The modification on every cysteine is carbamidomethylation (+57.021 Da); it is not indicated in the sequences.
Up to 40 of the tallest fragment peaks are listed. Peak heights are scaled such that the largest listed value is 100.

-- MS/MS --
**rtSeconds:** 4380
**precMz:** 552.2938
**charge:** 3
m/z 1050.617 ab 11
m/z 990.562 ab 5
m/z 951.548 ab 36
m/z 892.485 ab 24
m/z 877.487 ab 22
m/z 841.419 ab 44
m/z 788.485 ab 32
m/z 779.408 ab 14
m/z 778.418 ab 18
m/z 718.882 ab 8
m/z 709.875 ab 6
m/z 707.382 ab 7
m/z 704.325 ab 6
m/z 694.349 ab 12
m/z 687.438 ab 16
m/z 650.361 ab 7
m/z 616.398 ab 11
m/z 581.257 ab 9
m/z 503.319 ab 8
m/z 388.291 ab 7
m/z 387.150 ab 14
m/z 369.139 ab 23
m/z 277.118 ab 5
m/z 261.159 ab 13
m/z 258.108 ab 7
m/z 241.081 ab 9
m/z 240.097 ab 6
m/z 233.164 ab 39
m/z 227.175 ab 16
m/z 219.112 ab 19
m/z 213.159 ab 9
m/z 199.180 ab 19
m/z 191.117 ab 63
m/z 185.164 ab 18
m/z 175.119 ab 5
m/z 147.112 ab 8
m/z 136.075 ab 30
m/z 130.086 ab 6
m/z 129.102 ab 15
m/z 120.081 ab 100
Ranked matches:
- AFEEQVYTALDKLK, 99%
Modified residues: none; Molecular formula: C76H119N17O24; Share of listed intensity explained: 60%; Order taken from the database: A1-F2, E3-Q5, K12-L13
Peaks accounted for: immonium F at 120.081; a2 at 191.117; y8 at 951.548; y7 at 788.485; immonium Y at 136.075; EEQ-H2O internal at 369.139; b2 at 219.112; y6 at 687.438; y1-H2O at 129.102; EEQ internal at 387.150; y9 at 1050.617; y5 at 616.398; y4 at 503.319; y12++ at 718.882; y1 at 147.112; y3 at 388.291; EQ internal at 258.108; y1-NH3 at 130.086; EQ-H2O internal at 240.097; y12-H2O++ at 709.875; b6 at 704.325; FE internal at 277.118

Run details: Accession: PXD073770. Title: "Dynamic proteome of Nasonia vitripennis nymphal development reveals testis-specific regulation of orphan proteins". Sample origin: Nasonia vitripennis. Protease for the digest: trypsin. These spectra were measured on Q Exactive HF.